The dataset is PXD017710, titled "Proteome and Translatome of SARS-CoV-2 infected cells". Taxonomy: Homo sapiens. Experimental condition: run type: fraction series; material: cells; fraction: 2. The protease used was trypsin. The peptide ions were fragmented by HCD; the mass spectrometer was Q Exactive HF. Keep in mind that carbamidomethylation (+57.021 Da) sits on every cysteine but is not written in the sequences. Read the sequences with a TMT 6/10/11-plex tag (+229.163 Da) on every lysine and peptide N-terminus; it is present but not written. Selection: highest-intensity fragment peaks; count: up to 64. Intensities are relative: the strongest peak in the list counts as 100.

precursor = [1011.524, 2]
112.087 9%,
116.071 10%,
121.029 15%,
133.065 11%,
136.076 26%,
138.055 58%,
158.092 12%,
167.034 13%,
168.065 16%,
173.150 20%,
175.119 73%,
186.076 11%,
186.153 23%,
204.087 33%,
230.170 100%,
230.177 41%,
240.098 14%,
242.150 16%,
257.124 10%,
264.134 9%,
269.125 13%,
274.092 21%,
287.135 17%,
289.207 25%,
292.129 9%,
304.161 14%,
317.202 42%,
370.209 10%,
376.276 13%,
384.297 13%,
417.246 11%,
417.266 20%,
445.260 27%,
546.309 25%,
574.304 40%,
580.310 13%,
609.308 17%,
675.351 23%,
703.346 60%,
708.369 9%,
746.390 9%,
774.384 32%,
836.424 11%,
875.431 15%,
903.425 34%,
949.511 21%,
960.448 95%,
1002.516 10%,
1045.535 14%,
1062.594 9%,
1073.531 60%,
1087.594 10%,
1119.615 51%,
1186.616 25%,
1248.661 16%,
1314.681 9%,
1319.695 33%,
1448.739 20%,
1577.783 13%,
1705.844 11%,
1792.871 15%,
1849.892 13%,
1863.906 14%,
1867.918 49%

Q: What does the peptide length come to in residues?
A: A total of 15 residues.

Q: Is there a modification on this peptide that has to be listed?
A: No.

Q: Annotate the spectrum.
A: {"112.087": "immonium R-NH3", "136.076": "immonium Y", "158.092": "y_1-NH3", "175.119": "y_1", "230.170": "whole tag", "242.150": "int LQ", "257.124": "int QQ", "264.134": "int QY-CO", "287.135": "y_2-NH3", "289.207": "a_1", "292.129": "int QY", "304.161": "y_2", "317.202": "b_1", "370.209": "int LQQ", "417.246": "y_3", "417.266": "a_2", "445.260": "b_2", "546.309": "a_3", "574.304": "b_3", "580.310": "y_4", "675.351": "a_4", "703.346": "b_4", "708.369": "y_5", "746.390": "a_5", "774.384": "b_5", "836.424": "y_6", "875.431": "a_6", "903.425": "b_6", "949.511": "y_7", "960.448": "b_7", "1002.516": "p-H2O++", "1045.535": "a_8", "1062.594": "y_8", "1073.531": "b_8", "1119.615": "y_9", "1186.616": "b_9", "1248.661": "y_10", "1314.681": "b_10", "1319.695": "y_11", "1448.739": "y_12", "1577.783": "y_13", "1705.844": "y_14"}

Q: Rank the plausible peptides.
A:
1) SQEEAEGILQQYIER (99%)

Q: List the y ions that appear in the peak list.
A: y1, y2, y3, y4, y5, y6, y7, y8, y9, y10, y11, y12, y13 and y14.